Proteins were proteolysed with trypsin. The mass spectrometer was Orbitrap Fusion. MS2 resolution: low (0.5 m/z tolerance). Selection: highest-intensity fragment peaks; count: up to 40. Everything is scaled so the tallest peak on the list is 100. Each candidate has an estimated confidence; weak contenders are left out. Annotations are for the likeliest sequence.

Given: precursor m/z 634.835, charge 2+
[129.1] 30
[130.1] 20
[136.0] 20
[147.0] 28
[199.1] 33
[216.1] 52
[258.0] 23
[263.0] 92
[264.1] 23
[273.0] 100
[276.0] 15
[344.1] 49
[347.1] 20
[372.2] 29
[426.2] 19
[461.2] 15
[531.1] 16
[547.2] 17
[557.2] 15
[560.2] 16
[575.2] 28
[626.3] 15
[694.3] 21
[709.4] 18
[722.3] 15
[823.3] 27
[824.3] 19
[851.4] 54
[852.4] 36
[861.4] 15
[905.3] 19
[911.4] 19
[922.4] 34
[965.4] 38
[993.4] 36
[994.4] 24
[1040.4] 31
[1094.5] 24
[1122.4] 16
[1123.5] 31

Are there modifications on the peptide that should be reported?
The answer is no.

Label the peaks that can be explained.
147.0 y1 +K
276.0 y2 +E
347.1 y3 +A
547.2 y5 +EA
694.3 y6 +F
852.4 y8 +AS
575.2 b5
722.3 b6 +F
851.4 b7 +E
426.2 b7^2
922.4 b8 +A
993.4 b9 +A
1122.4 b10 +E
258.0 y2-H2O
557.2 b5-H2O
905.3 b8-NH3
129.1 a1
823.3 a7
1094.5 y10-H2O or a10
994.4 b9 13C

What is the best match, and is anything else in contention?
RIFASFEAAEK [99%]

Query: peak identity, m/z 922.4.
At m/z 922.4 the ion is b8, which denotes the first 8 residues (RIFASFEA), charge 1+.